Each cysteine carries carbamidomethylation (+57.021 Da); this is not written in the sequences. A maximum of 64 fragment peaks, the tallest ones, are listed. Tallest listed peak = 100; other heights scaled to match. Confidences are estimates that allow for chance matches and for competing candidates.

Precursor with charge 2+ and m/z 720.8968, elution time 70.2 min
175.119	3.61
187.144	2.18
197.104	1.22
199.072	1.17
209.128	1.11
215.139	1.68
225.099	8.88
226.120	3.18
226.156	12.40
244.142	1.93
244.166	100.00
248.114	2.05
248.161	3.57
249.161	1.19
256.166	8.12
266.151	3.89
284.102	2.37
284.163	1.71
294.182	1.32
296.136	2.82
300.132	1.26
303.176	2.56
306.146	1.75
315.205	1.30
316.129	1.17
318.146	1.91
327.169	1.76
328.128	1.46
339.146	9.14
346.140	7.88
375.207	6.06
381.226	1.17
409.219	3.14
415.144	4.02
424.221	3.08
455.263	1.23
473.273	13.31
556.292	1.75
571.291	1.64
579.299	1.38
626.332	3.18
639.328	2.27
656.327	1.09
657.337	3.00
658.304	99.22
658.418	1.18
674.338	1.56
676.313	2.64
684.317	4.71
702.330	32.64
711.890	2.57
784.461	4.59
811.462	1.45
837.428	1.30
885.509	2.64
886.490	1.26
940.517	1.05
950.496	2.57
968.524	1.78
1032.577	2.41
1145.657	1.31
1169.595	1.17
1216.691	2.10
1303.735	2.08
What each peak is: 197.104: a2 | 225.099: b2 | 248.161: y2 | 296.136: b3 | 381.226: a4 | 409.219: b4 | 455.263: y4-H2O | 473.273: y4 | 556.292: b5 | 639.328: b6-H2O | 657.337: b6 | 711.890: precursor-H2O(2+) | 784.461: y7 | 837.428: b8-H2O | 885.509: y8 | 968.524: b9 | 1032.577: y9 | 1145.657: y10 | 1216.691: y11 | 1303.735: y12
Sequence: HSALFTPTLPQTK
How sure: near certain
Modified residues: none; Molecular formula: C66H105N17O19; Precursor error: +1.2 ppm; Bond coverage: 8 of 12; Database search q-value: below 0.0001; Organism: Bombyx mori; Observed mass: 1439.779 Da

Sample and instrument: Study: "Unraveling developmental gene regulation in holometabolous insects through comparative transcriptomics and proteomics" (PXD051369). Organism(s): Bombyx mori. The sample: material: whole animal; time: pupa, day 3 post-pupation; stage: pupa. Digested with trypsin. The instrument in this experiment was Orbitrap Exploris 480; ions were fragmented by HCD.